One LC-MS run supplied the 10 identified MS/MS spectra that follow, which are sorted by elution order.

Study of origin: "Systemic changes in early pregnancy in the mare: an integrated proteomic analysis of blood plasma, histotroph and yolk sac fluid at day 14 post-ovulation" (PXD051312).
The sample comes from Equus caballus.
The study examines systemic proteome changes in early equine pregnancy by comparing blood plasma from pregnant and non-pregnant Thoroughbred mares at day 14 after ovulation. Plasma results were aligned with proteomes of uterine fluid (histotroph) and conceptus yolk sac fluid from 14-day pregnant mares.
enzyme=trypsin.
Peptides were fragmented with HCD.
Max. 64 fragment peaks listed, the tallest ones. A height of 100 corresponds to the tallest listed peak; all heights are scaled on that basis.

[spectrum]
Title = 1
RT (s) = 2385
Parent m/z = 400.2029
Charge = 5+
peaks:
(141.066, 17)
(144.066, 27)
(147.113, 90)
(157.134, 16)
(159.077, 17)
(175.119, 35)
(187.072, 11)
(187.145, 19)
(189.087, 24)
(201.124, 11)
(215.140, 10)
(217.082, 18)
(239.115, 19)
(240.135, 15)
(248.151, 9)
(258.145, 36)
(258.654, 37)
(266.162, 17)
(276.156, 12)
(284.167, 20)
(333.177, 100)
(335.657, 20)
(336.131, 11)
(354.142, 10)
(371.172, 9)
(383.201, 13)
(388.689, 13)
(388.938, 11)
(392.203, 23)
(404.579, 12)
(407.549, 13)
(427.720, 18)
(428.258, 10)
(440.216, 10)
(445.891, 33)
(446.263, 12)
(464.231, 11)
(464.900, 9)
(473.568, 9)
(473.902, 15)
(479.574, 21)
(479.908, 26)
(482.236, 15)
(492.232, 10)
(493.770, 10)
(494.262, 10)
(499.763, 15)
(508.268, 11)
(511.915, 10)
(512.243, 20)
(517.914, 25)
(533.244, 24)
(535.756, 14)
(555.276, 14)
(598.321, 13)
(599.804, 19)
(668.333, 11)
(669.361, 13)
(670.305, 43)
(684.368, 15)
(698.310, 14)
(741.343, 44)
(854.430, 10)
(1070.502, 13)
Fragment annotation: y1 +K at 147.11, y2 +E at 276.16, y3 +G at 333.18, y4 +L at 446.26, b2 +DT at 217.08, b3 +H at 354.14, b4 +K at 482.24, b6 +SE at 698.31, b12+++ at 479.57, b13+++ +D at 517.91, y2-H2O at 258.15, b3-H2O at 336.13, b4-H2O at 464.23, a2 at 189.09, internal RFND at 533.24, internal HRFN at 555.28, b12+++ M+1 at 479.91
Leading candidate: DTHKSEIAHRFNDLGEK
Match probability: 99%
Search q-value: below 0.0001
Observed mass: 1995.978 Da
Residues the ladder does not order: D1-T2, S5-E6, I7-N12

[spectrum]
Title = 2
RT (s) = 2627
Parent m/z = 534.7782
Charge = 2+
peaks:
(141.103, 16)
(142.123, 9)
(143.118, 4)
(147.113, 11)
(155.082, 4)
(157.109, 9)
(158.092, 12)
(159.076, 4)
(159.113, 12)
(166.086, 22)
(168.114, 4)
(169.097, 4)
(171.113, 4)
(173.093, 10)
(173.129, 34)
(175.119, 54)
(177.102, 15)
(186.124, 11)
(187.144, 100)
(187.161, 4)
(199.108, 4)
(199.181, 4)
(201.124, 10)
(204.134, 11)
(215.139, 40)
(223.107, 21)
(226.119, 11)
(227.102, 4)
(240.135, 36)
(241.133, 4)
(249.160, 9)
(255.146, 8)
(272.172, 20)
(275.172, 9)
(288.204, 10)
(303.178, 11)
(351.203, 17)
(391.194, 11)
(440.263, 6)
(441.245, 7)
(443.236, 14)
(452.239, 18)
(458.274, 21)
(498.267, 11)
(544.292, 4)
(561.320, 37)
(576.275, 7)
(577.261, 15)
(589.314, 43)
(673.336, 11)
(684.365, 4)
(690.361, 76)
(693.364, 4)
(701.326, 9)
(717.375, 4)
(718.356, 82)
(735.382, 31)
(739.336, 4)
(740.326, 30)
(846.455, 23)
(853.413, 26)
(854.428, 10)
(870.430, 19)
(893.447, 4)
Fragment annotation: y1 +F at 166.09, y2 +G at 223.11, y3 +K at 351.20, b4 at 458.27, b5 +M at 589.31, b6 +E at 718.36, b7 +K at 846.46, b8++ +G at 452.24, b2-NH3 at 241.13, b4-H2O at 440.26, b4-NH3 at 441.25, b6-NH3 at 701.33, b8-H2O++ at 443.24, a5 at 561.32, a6 at 690.36
Leading candidate: RTLSMEKGF
Match probability: 99%
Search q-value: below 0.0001
Observed mass: 1067.542 Da
Residues the ladder does not order: R1-S4

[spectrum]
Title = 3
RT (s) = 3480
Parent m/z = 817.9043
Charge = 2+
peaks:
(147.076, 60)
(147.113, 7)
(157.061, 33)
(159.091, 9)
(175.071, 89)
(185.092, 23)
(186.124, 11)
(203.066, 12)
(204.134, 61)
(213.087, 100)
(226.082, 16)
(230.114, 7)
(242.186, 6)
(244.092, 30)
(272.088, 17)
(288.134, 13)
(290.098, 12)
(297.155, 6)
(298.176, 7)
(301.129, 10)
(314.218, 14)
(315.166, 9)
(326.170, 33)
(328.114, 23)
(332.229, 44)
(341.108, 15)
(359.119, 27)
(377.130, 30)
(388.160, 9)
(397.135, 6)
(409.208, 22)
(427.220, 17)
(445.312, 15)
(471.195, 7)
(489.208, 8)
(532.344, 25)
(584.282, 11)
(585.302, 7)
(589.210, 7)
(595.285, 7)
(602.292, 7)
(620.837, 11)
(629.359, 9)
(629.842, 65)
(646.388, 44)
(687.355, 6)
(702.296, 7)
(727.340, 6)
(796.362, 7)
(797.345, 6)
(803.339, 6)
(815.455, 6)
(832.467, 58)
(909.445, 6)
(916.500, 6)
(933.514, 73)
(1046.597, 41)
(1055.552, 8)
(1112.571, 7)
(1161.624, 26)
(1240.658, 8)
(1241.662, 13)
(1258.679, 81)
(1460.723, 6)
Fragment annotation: y1 +K at 147.11, y2 +G at 204.13, y3 +K at 332.23, y4 +L at 445.31, y5 +S at 532.34, y6 +N at 646.39, y7 +W at 832.47, y8 +T at 933.51, y9 +L at 1046.60, y10 +D at 1161.62, y11 +P at 1258.68, y11++ at 629.84, y12++ +D at 687.36, b2 +SS at 175.07, b4 +SD at 377.13, b6 +PD at 589.21, b7 +L at 702.30, b8 +T at 803.34, y2-H2O at 186.12, y3-H2O at 314.22, y6-NH3 at 629.36, y11-H2O at 1240.66, y11-NH3 at 1241.66, y11-H2O++ at 620.84, b2-H2O at 157.06, b3-H2O at 244.09, b4-H2O at 359.12, a2 at 147.08, internal DP-CO at 185.09, internal SD at 203.07, internal DP at 213.09, internal LK at 242.19, internal SSD-H2O at 272.09, internal TW at 288.13, internal SSD at 290.10, internal NSL-H2O at 297.16, internal WN at 301.13, internal NSL at 315.17, internal PDL at 326.17, internal DPD at 328.11, internal WNS at 388.16, internal PDLT at 427.22, internal TWNS at 489.21, internal PDLTWN at 727.34, immonium W at 159.09
Leading candidate: SSSDPDLTWNSLKGK
Match probability: 99%
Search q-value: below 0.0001
Observed mass: 1633.794 Da
Residues the ladder does not order: none

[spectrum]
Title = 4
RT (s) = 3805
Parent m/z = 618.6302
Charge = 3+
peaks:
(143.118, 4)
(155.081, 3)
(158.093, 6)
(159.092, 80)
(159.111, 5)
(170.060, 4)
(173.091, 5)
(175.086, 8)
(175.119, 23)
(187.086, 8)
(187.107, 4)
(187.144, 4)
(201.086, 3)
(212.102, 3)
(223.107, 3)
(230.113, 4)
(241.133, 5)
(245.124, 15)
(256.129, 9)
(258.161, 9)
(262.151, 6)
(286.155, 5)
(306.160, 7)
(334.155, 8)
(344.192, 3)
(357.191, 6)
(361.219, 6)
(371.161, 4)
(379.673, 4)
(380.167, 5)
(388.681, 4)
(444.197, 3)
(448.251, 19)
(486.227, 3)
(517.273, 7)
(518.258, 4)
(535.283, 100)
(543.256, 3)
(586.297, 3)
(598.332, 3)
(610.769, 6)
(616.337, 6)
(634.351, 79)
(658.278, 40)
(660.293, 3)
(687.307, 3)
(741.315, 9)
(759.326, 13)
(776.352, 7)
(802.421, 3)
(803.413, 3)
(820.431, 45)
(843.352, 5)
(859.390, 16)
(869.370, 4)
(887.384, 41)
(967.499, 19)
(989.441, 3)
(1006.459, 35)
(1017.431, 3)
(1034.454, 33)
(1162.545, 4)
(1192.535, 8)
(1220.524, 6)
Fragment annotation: y1 +R at 175.12, y2 +S at 262.15, y3 +V at 361.22, y4 +S at 448.25, y5 +S at 535.28, y6 +V at 634.35, y7 +W at 820.43, y8 +F at 967.50, b2 +AE at 201.09, b3 +R at 357.19, b4 +E at 486.23, b5 +G at 543.26, b6 +D at 658.28, b7 +T at 759.33, b7++ at 380.17, b8 +Q at 887.38, b8++ at 444.20, b9 +F at 1034.45, b10 +W at 1220.52, b10++ at 610.77, y1-NH3 at 158.09, y2-NH3 at 245.12, y3-NH3 at 344.19, y5-H2O at 517.27, y5-NH3 at 518.26, y6-H2O at 616.34, y7-H2O at 802.42, b7-H2O at 741.32, b7-H2O++ at 371.16, b8-H2O at 869.37, b9-NH3 at 1017.43, a2 at 173.09, a8 at 859.39, a9 at 1006.46, a10 at 1192.54, internal VS at 187.11, internal TQ-H2O at 212.10, internal TQ at 230.11, internal WV-CO at 258.16, internal WV at 286.16, internal FW-CO at 306.16, internal FW at 334.16, immonium W at 159.09
Leading candidate: AEREGDTQFWVSSVSR
Match probability: 99%
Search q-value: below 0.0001
Observed mass: 1852.869 Da
Residues the ladder does not order: A1-E2

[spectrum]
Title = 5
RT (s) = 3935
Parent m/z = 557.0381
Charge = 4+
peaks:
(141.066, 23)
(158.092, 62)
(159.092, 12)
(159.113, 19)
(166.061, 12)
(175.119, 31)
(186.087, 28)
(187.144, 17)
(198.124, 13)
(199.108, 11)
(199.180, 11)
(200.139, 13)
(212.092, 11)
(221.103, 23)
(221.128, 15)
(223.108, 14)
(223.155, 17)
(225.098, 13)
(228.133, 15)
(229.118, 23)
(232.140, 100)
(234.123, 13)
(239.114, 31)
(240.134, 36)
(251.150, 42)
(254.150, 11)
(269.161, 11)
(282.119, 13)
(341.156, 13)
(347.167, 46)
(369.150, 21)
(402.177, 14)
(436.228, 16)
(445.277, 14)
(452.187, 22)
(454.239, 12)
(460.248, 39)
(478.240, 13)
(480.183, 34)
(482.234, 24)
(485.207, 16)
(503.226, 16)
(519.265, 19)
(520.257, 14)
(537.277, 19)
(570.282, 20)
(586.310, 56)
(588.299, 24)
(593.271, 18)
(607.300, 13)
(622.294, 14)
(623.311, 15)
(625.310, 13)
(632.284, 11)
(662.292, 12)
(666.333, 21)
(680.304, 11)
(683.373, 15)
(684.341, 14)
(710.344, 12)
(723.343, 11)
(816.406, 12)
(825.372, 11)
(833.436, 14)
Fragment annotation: y4 at 445.28, y8 at 833.44, b2 +NA at 186.09, b4 +IH at 436.23, b5 +T at 537.28, b6 +F at 684.34, y2-H2O at 228.13, y2-NH3 at 229.12, y8-NH3 at 816.41, b5-H2O at 519.27, b5-NH3 at 520.26, b6-H2O at 666.33, a2 at 158.09
Leading candidate: NAIHTFVQSGSHLSATEKANL
Match probability: 90%
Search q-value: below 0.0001
Observed mass: 2224.123 Da
Residues the ladder does not order: N1-A2, I3-H4, V7-L13, S14-E17, K18-L21

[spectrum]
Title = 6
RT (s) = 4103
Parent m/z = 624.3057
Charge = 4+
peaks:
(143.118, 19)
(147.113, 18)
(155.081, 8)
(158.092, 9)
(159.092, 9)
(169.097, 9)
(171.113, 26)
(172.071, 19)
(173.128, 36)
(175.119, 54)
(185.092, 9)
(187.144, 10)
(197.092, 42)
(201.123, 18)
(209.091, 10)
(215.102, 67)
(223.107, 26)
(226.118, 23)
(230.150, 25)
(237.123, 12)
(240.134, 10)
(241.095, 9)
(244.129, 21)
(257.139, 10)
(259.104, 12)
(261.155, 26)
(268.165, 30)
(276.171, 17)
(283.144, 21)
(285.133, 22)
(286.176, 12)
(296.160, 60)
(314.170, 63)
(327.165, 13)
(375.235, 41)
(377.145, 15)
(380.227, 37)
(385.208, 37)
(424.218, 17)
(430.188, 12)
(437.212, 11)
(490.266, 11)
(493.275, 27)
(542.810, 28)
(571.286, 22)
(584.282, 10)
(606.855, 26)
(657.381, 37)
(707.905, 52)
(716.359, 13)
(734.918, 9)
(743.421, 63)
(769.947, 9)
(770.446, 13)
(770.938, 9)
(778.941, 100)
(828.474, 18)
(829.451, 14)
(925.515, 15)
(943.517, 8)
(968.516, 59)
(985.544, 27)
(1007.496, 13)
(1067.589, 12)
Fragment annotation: y1 +K at 147.11, y2 +N at 261.16, y3 +Y at 424.22, y4 +F at 571.29, y8 at 1007.50, b2 +IG at 171.11, y2-NH3 at 244.13, a2 at 143.12
Leading candidate: IGNSYFKEEQYKDAIHFYNK
Match probability: 90%
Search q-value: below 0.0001
Observed mass: 2493.194 Da
Residues the ladder does not order: I1-G2, N3-K12, D13-H16

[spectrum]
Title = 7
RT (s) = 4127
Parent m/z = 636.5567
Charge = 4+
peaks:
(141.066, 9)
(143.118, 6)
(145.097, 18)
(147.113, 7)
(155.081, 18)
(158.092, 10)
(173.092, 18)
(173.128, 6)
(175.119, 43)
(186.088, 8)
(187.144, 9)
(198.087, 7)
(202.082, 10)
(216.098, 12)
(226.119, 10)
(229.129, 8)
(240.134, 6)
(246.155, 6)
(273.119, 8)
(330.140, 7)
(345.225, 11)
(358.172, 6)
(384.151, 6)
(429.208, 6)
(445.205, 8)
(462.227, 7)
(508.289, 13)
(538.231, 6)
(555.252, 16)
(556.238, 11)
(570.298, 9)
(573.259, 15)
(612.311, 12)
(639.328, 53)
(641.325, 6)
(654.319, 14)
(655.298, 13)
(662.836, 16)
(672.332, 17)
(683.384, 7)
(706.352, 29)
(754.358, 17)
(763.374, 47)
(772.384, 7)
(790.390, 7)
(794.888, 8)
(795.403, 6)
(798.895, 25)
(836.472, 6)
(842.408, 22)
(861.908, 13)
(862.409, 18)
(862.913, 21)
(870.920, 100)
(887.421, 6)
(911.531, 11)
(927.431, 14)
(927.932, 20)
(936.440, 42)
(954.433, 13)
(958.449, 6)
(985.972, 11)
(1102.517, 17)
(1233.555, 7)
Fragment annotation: y1 +R at 175.12, y2 +A at 246.16, y3 +V at 345.23, y4 +Y at 508.29, y5 +M at 639.33, y6 +D at 754.36, y8 +AE at 954.43, y10++ +LR at 612.31, y11++ +T at 662.84, y12++ +S at 706.35, y13++ +N at 763.37, y14++ +A at 798.90, y15++ +S at 842.41, y16++ +G at 870.92, y17++ +M at 936.44, y18++ +V at 985.97, b2 +AT at 173.09, b4 +AN at 358.17, b5 +S at 445.21, b6 +Q at 573.26, b7 +V at 672.33, y1-NH3 at 158.09, y2-NH3 at 229.13, y16-H2O++ at 861.91, y16-NH3++ at 862.41, y17-H2O++ at 927.43, y17-NH3++ at 927.93, b2-H2O at 155.08, b3-H2O at 226.12, b6-H2O at 555.25, b6-NH3 at 556.24, b7-H2O at 654.32, b7-NH3 at 655.30, a2 at 145.10, internal AN at 186.09, internal SQ-H2O at 198.09, internal NS at 202.08, internal SQ at 216.10, internal ANS at 273.12, internal NSQ at 330.14, internal NSQV at 429.21, y16-NH3++ M+1 at 862.91
Leading candidate: ATANSQVMGSANSTLRAEDMYVAR
Match probability: 99%
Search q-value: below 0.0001
Observed mass: 2542.198 Da
Residues the ladder does not order: A1-T2, A3-N4, L15-R16, A17-E18

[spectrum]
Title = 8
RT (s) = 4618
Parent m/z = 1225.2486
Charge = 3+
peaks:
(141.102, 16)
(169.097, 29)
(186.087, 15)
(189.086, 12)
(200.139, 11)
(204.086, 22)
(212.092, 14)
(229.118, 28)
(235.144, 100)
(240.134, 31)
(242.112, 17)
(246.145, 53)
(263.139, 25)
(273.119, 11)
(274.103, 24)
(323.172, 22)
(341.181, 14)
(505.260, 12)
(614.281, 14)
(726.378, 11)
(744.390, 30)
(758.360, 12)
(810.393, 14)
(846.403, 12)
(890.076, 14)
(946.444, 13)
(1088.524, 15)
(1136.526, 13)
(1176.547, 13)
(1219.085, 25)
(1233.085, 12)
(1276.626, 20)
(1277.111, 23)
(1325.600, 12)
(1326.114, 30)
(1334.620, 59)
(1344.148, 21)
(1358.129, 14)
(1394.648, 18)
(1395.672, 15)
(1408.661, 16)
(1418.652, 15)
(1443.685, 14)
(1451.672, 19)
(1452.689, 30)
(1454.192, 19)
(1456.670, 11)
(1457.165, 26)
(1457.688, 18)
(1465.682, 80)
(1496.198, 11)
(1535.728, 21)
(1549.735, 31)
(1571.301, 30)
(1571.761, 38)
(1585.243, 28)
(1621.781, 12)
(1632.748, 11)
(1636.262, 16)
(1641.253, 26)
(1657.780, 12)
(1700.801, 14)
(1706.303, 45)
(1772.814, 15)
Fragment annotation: y2 +NL at 246.15, y5 +TSA at 505.26, y8 +PAA at 744.39, y33++ at 1657.78, y34++ +P at 1706.30, b2 +YV at 263.14, b14++ at 810.39, b23++ at 1176.55, b24++ +L at 1233.09, b26++ +SY at 1358.13, b27++ +T at 1408.66, b28++ +N at 1465.68, b30++ +PA at 1549.74, b31++ +A at 1585.24, y2-NH3 at 229.12, y8-H2O at 726.38, y16-H2O at 1535.73, b28-H2O++ at 1456.67, b28-NH3++ at 1457.17, a2 at 235.14, internal PA-CO at 141.10, internal PA at 169.10, internal AN at 186.09, internal ST at 189.09, internal PAA at 240.13, internal PGS at 242.11, internal SAN at 273.12, internal PAAT at 341.18
Leading candidate: YVPPGSTRRSPYEEVSSGNGGSSLSYTNPAATSANL
Match probability: 90%
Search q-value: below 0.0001
Observed mass: 3672.724 Da
Residues the ladder does not order: Y1-V2, P4-E14, V15-S23, S25-Y26, P29-A30, T32-A34, N35-L36

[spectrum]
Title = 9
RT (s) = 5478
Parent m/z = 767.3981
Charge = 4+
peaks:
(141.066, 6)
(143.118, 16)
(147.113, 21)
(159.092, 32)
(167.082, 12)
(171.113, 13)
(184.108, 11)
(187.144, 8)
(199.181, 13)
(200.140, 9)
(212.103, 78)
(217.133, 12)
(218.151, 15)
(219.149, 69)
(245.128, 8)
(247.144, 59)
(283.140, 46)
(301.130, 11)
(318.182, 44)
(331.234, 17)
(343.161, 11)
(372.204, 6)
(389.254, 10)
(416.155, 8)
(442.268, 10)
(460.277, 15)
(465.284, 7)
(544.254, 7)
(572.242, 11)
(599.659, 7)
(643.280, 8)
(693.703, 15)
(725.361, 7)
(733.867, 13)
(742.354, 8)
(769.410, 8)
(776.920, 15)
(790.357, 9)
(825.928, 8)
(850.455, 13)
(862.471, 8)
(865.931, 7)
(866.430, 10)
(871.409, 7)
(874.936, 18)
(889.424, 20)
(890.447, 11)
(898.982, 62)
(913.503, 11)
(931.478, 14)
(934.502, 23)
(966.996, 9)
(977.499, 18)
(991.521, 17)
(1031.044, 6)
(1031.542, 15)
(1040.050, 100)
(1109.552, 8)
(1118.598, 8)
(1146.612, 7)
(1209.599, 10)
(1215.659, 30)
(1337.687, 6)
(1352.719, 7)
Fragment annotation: y1 +K at 147.11, y2 +A at 218.15, y3 +I at 331.23, y4 +E at 460.28, y14++ at 776.92, y15++ +F at 850.46, y16++ +P at 898.98, y16+++ at 599.66, y17++ +A at 934.50, y18++ +N at 991.52, y19++ +P at 1040.05, y19+++ at 693.70, y22++ +GGV at 1146.61, b2 +FV at 247.14, b3 +A at 318.18, b9 at 889.42, y2-H2O at 200.14, y4-H2O at 442.27, y19-H2O++ at 1031.04, y19-NH3++ at 1031.54, b9-H2O at 871.41, b21-H2O++ at 1109.55, a2 at 219.15, internal VA-CO at 143.12, internal VA at 171.11, internal PN-CO at 184.11, internal PN at 212.10, internal PF-CO at 217.13, internal PF at 245.13, internal PNA at 283.14, internal WGG at 301.13, internal AVGD at 343.16, internal GDWG at 416.16, immonium W at 159.09
Leading candidate: FVAVGDWGGVPNAPFYTARETATAKEIAK
Match probability: 99%
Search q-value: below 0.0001
Observed mass: 3065.563 Da
Residues the ladder does not order: F1-V2, V4-W7, Y16-K25

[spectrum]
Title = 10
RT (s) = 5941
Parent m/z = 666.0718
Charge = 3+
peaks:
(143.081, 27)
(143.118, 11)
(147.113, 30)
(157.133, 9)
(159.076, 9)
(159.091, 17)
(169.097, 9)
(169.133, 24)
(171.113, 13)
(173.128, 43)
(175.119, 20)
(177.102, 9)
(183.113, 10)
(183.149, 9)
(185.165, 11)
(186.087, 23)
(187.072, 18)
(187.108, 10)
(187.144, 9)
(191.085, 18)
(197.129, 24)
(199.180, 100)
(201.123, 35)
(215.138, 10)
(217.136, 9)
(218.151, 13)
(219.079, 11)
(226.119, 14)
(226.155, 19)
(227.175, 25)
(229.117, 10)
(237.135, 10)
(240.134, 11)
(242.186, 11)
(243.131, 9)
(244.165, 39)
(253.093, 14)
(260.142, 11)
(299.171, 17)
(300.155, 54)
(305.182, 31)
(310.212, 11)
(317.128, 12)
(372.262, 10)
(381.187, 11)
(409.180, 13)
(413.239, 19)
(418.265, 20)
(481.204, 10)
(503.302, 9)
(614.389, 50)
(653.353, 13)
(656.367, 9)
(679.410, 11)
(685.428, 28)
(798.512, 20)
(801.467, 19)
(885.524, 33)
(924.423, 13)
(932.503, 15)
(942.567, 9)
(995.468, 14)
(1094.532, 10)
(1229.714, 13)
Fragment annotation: y1 +K at 147.11, y2 +A at 218.15, y3 +S at 305.18, y4 +L at 418.27, y6 +PV at 614.39, y7 +A at 685.43, y8 +L at 798.51, y12 at 1229.71, y13++ +K at 679.41, y17++ at 885.52, b2 +LL at 227.18, b4 +GE at 413.24, y2-NH3 at 201.12, a2 at 199.18, internal LGE at 300.16, internal PVL at 310.21
Leading candidate: LLGELLKDSTKLAPVLSAK
Match probability: 99%
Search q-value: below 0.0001
Observed mass: 1995.194 Da
Residues the ladder does not order: G3-E4, D8-K11, P14-V15